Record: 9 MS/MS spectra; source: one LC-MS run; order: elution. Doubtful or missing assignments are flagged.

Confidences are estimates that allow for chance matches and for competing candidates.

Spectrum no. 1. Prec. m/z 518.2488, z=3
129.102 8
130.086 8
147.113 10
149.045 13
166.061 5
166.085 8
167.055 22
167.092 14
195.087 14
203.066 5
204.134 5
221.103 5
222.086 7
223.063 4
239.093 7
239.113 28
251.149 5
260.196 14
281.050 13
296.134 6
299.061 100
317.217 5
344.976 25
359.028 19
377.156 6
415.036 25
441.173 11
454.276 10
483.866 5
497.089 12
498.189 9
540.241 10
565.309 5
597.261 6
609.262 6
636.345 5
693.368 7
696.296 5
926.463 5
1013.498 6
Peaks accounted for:
ion	m/z
y1	147.113
y2	260.196
y3	454.276
y7	926.463
y8	1013.498
b2	239.113
b4	441.173
b5	540.241
y1-H2O	129.102
y1-NH3	130.086
y4-NH3	565.309
y5-NH3	693.368
b2-H2O	221.103
b6-H2O	609.262
b7-H2O	696.296
Shortlist:
#1 THSDVSSEQQH[Carbamidomethyl]LK, probability 75%

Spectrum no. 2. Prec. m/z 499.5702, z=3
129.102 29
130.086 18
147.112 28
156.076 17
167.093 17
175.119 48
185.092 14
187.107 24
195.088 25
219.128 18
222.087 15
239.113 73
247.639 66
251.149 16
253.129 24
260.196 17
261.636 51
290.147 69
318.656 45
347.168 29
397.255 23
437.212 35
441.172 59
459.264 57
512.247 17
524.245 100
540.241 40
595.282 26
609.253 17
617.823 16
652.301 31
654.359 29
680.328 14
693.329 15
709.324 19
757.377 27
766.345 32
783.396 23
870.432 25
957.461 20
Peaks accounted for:
ion	m/z
y1	147.112
y2	260.196
y3	397.255
y5	654.359
y6	783.396
y7	870.432
y8	957.461
b2	239.113
b4	441.172
b5	540.241
y1-H2O	129.102
y1-NH3	130.086
a5	512.247
Shortlist:
#1 THSDVSSEQ[Deamidated]QHLK, probability 55%
#2 THSDVSSEQQ[Deamidated]HLK, probability 40%
Too few site-determining ions to place the modification firmly.

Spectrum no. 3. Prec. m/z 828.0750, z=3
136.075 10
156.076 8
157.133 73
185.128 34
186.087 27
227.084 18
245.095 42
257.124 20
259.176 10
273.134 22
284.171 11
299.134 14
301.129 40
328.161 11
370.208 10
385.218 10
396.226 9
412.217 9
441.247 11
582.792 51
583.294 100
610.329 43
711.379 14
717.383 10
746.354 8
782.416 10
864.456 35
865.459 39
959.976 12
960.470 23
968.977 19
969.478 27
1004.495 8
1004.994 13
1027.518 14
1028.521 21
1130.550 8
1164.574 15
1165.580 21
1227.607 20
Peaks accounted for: no assignments
Shortlist: unidentified

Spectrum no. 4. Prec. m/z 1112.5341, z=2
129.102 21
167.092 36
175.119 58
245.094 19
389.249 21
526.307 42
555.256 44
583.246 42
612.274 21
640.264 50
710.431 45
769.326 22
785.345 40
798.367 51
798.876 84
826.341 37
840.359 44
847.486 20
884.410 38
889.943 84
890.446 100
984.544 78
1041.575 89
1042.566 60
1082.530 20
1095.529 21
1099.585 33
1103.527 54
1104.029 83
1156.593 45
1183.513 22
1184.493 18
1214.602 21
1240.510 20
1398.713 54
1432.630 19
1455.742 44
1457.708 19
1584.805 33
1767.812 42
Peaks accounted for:
ion	m/z
y1	175.119
y3	389.249
y4	526.307
y6	710.431
y7	847.486
y8	984.544
y9	1099.585
y10	1214.602
y12	1398.713
y13	1584.805
y14++	889.943
b6	640.264
b7	826.341
b11	1240.510
y9-NH3	1082.530
a6	612.274
p-H2O++	1103.527
p-NH3++	1104.029
y14++ isotope	890.446
Shortlist:
#1 SGVSDH[Carbamidomethyl]WALDDHHALHLTR, probability 50%
#2 SGVSDHWALDDH[Carbamidomethyl]HALHLTR, probability 5%
Too few site-determining ions to place the modification firmly.

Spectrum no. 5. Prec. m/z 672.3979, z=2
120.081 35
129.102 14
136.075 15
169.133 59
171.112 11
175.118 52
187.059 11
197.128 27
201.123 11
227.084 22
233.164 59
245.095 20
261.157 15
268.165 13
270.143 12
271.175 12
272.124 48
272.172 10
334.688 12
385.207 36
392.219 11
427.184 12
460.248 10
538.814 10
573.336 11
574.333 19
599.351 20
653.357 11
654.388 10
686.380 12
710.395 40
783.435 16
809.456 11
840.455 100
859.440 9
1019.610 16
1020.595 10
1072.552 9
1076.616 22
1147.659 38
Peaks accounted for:
ion	m/z
y1	175.118
y2	272.172
y4	460.248
y5	573.336
y6	710.395
y7	809.456
y9	1019.610
y10	1076.616
y10++	538.814
y11	1147.659
y11++	574.333
b2	197.128
b3	268.165
a2	169.133
Shortlist:
#1 PVAGPLVHLSTPR, probability 90%
Modified residues: none | Theoretical neutral mass: 1342.7721 Da | Precursor mass error: +6.8 ppm | Residues the ladder does not order: P1-V2, P5-L6, S10-T11

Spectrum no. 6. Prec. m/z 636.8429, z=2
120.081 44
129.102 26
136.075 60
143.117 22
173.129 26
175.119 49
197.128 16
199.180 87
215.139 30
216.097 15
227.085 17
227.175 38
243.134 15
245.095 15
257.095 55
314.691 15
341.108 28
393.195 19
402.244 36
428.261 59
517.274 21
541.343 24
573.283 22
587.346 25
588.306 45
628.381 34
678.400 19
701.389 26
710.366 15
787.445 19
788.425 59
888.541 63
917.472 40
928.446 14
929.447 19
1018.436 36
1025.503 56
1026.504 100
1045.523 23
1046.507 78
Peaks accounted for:
ion	m/z
y1	175.119
y3	402.244
y4	517.274
y5	588.306
y6	701.389
y7	788.425
y8	917.472
y9	1046.507
b2	227.175
a2	199.180
Shortlist:
#1 LLEESIAN[Deamidated]LNR, probability 90%
#2 LLEESIANLN[Deamidated]R, probability 10%
Too few site-determining ions to place the modification firmly.
Modified residues: deamidation on N8 | Theoretical neutral mass: 1271.6721 Da | Precursor mass error: -0.7 ppm | Residues the ladder does not order: L9-N10

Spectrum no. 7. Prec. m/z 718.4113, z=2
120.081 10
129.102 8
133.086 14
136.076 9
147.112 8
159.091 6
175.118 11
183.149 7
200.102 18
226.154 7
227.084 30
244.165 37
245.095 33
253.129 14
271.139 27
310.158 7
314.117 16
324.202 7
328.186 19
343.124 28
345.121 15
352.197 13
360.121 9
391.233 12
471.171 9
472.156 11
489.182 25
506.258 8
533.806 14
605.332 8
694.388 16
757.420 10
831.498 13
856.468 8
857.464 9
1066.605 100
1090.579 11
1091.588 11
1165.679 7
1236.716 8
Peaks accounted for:
ion	m/z
y1	175.118
y5	856.468
y7	1066.605
y7++	533.806
y8	1165.679
y9	1236.716
b2	200.102
b3	271.139
b3-H2O	253.129
b4-H2O	352.197
Shortlist:
#1 QAAVPLVK[Biotin]VER, probability 85%
Modified residues: biotinylation on K8 | Theoretical neutral mass: 1434.8017 Da | Precursor mass error: +4.4 ppm | Residues the ladder does not order: Q1-A2, P5-L6, V7-E10

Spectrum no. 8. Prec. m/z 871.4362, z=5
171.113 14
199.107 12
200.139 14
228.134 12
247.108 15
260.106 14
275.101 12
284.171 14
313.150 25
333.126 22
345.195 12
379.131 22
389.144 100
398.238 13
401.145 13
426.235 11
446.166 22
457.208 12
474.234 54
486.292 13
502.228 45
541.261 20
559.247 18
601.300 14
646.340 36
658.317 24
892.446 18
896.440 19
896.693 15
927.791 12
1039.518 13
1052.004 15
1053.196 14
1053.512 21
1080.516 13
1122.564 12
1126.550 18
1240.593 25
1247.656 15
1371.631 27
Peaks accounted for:
ion	m/z
y2	284.171
y5	646.340
y9	1122.564
y18++	1052.004
y22-NH3++	1240.593
b2-NH3	275.101
b3-NH3	389.144
b4-NH3	502.228
b5-NH3	601.300
b6-NH3	658.317
Shortlist:
#1 QYNIVGLHTNIDFLLNLSGHPEFEAGNVHTDFIPQHHK at M+1, probability 30%
#2 QYNIVGLHTNIDFLLN[Deamidated]LSGHPEFEAGNVHTDFIPQHHK, probability 10%
#3 QYNIVGLHTN[Deamidated]IDFLLNLSGHPEFEAGNVHTDFIPQHHK, probability 10%

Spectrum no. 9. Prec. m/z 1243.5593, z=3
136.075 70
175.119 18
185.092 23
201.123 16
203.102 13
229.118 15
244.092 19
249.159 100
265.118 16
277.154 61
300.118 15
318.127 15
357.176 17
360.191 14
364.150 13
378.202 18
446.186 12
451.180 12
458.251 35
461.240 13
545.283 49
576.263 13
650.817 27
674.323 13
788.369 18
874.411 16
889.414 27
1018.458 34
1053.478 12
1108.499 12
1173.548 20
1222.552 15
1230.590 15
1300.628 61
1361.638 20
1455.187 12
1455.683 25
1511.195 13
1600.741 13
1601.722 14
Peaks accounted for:
ion	m/z
y1	175.119
y3	458.251
y4	545.283
y5	674.323
y6	788.369
y7	889.414
y8	1018.458
y11	1300.628
y11++	650.817
b2	277.154
b3	378.202
y15-H3PO4	1600.741
y16-H3PO4++	874.411
y21-H3PO4++	1173.548
y26-H3PO4++	1455.187
b3-H2O	360.191
b4-H2O	461.240
b5-H2O	576.263
a2	249.159
internal SP	185.092
internal DI-CO	201.123
internal TT	203.102
internal DI	229.118
internal DQ	244.092
internal YT	265.118
internal TTD-H2O	300.118
internal TTD	318.127
internal LQD	357.176
internal TFD	364.150
internal TTDQ	446.186
internal STFD	451.180
imm Y	136.075
y26-H3PO4++ isotope	1455.683
Shortlist:
#1 LYTTDQSTFDILQDLEFSSGS[Phospho]PGKETNESPWR, probability 55%
#2 LYTTDQSTFDILQDLEFS[Phospho]SGSPGKETNESPWR, probability 15%
#3 LYTTDQSTFDILQDLEFSS[Phospho]GSPGKETNESPWR, probability 15%
Too few site-determining ions to place the modification firmly.

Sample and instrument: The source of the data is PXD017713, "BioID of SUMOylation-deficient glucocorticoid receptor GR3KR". Biological source: Homo sapiens. Proteolysis was carried out with trypsin. Recorded with HCD fragmentation (instrument: LTQ Orbitrap Elite).